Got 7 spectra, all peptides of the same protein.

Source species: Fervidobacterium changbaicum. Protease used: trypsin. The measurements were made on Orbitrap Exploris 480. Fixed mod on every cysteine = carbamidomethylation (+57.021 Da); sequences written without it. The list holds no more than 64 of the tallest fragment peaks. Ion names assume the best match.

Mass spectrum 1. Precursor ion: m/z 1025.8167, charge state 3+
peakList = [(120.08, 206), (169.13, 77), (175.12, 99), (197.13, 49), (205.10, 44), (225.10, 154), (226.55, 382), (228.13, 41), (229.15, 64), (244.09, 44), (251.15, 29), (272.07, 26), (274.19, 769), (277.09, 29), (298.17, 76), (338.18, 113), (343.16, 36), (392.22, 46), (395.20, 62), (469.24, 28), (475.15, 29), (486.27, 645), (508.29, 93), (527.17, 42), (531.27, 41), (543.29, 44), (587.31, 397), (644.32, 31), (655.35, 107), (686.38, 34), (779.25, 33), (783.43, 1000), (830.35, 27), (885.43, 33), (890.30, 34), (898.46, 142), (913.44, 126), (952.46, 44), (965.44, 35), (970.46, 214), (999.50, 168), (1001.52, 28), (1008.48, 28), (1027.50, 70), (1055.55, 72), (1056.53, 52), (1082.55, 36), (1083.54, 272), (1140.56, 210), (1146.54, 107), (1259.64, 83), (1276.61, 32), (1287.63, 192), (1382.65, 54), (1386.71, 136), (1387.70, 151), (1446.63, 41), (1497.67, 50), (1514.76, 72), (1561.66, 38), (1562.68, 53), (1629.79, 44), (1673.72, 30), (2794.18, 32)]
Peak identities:
120.08	immonium F
169.13	PV-28 internal
175.12	y1
197.13	PV internal
205.10	GF internal
225.10	b2
228.13	VQ internal
244.09	QD internal
251.15	HI internal
274.19	y2
277.09	EM(ox) internal
298.17	PVT internal
338.18	b3
343.16	VQD internal
392.22	y7^2
395.20	b4
469.24	y4-17
486.27	y4
508.29	b5
587.31	y5
644.32	b12^2
655.35	b6
686.38	y6
783.43	y7
898.46	y8
913.44	b8
952.46	b9-18
965.44	b18^2
970.46	b9
999.50	y9
1055.55	a10
1082.55	y10-64
1083.54	b10
1140.56	b11
1146.54	y10
1259.64	a12
1287.63	b12
1382.65	y13-64
1386.71	b13
1446.63	y13
1497.67	y14-64
1514.76	b14
1561.66	y14
1562.68	y14+i
1629.79	b15
Shortlist:
1. SHIGLFEEGIGFVQDGNEM(ox)TDPVTPDVR [99%]

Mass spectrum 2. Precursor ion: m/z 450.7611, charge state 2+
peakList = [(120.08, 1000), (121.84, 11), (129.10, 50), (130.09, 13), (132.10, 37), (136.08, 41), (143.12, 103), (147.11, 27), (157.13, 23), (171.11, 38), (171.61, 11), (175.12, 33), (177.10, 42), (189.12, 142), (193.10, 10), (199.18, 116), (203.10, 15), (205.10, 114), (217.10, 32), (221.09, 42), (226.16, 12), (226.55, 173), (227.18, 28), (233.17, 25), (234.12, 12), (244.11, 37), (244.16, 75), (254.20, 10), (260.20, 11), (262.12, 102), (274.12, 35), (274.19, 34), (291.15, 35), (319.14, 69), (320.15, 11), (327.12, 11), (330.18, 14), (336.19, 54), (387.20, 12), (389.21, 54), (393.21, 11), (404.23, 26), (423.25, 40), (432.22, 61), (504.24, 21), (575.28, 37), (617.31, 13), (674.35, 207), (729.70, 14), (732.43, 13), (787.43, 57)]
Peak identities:
199.18	a2
227.18	b2
274.19	y2
389.21	y3
504.24	y4
674.35	y6
787.43	y7
Shortlist:
1. ILGIDDRV [99%]

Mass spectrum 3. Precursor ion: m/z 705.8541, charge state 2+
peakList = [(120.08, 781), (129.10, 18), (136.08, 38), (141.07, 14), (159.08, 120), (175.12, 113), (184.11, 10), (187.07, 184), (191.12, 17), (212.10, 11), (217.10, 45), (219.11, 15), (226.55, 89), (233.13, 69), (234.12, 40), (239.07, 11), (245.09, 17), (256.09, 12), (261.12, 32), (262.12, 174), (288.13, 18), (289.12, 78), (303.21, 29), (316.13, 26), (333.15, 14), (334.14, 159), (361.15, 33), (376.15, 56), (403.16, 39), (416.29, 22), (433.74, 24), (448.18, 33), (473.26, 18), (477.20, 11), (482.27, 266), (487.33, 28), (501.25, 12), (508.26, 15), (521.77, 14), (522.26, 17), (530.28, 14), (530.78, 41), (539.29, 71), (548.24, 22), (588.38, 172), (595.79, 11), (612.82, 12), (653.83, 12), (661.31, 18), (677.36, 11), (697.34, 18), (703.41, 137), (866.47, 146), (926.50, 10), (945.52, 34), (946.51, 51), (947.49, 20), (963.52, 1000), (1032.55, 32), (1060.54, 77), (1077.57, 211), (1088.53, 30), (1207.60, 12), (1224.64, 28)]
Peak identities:
120.08	immonium F
136.08	immonium Y
159.08	a2
175.12	y1
184.11	NP-28 internal
187.07	b2
191.12	AF-28 internal
212.10	NP internal
219.11	AF internal
233.13	PY-28 internal
234.12	FN-28 internal
261.12	PY internal
262.12	FN internal
303.21	y2
316.13	b3-18
333.15	AFN internal
334.14	b3
376.15	PYD internal
416.29	y3
433.74	y7^2
448.18	b4
473.26	y8-18^2
477.20	PYDT internal
482.27	y8^2
487.33	y4
530.28	y9-18^2
530.78	y9-17^2
539.29	y9^2
548.24	PYDTA internal
588.38	y5
612.82	y10^2
697.34	p-17^2
703.41	y6
866.47	y7
945.52	y8-18
946.51	y8-17
963.52	y8
1060.54	y9-17
1077.57	y9
1207.60	y10-17
1224.64	y10
Shortlist:
1. DAFNPYDTAIKR [99%]

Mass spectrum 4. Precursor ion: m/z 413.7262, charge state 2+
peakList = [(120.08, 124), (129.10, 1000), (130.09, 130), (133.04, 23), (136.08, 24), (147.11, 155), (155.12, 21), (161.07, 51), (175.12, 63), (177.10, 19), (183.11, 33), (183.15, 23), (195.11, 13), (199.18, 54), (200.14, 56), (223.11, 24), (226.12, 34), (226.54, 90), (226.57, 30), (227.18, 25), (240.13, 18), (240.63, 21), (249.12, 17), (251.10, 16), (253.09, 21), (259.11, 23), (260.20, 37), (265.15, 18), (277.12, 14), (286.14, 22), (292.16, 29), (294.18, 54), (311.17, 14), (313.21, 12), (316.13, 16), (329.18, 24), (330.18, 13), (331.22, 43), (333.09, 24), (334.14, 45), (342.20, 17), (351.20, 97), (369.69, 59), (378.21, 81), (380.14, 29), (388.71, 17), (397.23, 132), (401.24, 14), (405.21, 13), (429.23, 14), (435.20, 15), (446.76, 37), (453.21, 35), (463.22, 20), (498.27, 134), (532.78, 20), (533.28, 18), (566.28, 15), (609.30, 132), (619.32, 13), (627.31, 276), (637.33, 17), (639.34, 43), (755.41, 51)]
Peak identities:
120.08	immonium F
129.10	y1-18
130.09	y1-17
147.11	y1
183.11	b2-17
200.14	b2
294.18	y2
311.17	b3-18
316.13	EFG-18 internal
329.18	b3
334.14	EFG internal
351.20	y3
369.69	y6-17^2
378.21	y6^2
405.21	p-17^2
498.27	y4
609.30	y5-18
627.31	y5
755.41	y6
Shortlist:
1. AKEFGFK [99%]

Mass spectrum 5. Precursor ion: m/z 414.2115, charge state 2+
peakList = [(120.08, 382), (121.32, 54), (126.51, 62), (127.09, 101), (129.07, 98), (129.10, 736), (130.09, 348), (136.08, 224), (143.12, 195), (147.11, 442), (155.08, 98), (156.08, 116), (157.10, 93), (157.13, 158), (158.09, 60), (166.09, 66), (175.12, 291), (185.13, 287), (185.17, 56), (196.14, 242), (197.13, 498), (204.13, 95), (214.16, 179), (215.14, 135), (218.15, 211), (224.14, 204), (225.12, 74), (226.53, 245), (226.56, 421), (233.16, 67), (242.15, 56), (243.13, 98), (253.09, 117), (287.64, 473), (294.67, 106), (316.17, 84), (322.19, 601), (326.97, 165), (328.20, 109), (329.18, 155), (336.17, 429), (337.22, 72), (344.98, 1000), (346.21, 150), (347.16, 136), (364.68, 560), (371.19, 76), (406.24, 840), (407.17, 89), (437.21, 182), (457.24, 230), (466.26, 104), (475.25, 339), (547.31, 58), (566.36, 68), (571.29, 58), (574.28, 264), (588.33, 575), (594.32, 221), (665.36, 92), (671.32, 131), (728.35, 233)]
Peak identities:
120.08	immonium F
129.10	a2
157.10	b2
158.09	y1-17
175.12	y1
287.64	y4^2
322.19	y2
336.17	y5^2
364.68	y6^2
407.17	GPHD internal
437.21	y3
574.28	y4
671.32	y5
728.35	y6
Shortlist:
1. VGPHDFR [99%]

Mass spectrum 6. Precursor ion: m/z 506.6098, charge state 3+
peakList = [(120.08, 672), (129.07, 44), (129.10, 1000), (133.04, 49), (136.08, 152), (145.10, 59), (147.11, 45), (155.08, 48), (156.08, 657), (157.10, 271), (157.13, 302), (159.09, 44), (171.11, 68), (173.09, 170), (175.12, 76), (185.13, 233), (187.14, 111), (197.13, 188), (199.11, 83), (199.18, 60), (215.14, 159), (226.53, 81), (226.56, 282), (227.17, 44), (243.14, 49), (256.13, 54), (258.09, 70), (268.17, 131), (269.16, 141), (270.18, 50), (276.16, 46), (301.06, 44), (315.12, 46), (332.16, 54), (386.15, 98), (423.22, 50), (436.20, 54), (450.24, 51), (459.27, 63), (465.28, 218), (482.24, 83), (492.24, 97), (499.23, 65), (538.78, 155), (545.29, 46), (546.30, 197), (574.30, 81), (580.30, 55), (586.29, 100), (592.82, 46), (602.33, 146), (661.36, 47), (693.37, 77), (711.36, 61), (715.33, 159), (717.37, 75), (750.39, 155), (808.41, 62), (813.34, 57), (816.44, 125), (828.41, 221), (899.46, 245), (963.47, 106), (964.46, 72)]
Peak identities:
129.10	a2
156.08	y1
157.10	b2
269.16	y2
270.18	b3
332.16	AIM(ox) internal
450.24	y8-64^2
465.28	y4
482.24	y8^2
538.78	y9^2
574.30	y10^2
602.33	y5
717.37	y6
816.44	y7
963.47	y8
Shortlist:
1. GVLTAIM(ox)VDHPVIH [99%]

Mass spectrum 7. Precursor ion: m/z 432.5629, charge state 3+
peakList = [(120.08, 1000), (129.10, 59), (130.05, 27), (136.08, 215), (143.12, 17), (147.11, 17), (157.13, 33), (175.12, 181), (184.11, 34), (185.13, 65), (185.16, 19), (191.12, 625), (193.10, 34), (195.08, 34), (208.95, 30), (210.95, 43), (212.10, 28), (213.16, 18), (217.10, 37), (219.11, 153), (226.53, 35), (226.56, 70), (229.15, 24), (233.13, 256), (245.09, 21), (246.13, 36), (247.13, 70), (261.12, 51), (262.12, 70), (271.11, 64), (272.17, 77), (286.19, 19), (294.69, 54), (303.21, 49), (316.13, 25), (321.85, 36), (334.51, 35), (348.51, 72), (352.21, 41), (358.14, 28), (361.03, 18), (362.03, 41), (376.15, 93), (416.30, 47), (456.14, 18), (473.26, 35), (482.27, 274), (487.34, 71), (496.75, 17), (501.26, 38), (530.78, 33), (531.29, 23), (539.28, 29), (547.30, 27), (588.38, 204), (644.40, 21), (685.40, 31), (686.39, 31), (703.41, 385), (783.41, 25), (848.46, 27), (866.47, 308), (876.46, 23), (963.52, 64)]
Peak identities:
120.08	immonium F
136.08	immonium Y
157.13	AI-28 internal
175.12	y1
184.11	NP-28 internal
185.13	AI internal
191.12	a2
212.10	NP internal
219.11	b2
233.13	PY-28 internal
261.12	PY internal
262.12	FN internal
286.19	y2-17
294.69	y5^2
303.21	y2
316.13	b3-17
321.85	y8^3
352.21	y6^2
376.15	PYD internal
416.30	y3
473.26	y8-18^2
482.27	y8^2
487.34	y4
530.78	y9-17^2
539.28	y9^2
588.38	y5
685.40	y6-18
703.41	y6
848.46	y7-18
866.47	y7
963.52	y8
Shortlist:
1. AFNPYDTAIKR [99%]

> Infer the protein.
Amidohydrolase (CBS1_09760, A0ABX5QU55).

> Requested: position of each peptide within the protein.
SHIGLFEEGIGFVQDGNEMTDPVTPDVR (62-89), DAFNPYDTAIKR (92-103), AFNPYDTAIKR (93-103), AKEFGFK (237-243), VGPHDFR (268-274), GVLTAIMVDHPVIH (294-307), ILGIDDRV (339-346).

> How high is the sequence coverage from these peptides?
Sequence coverage is 19% (76 of 395 residues).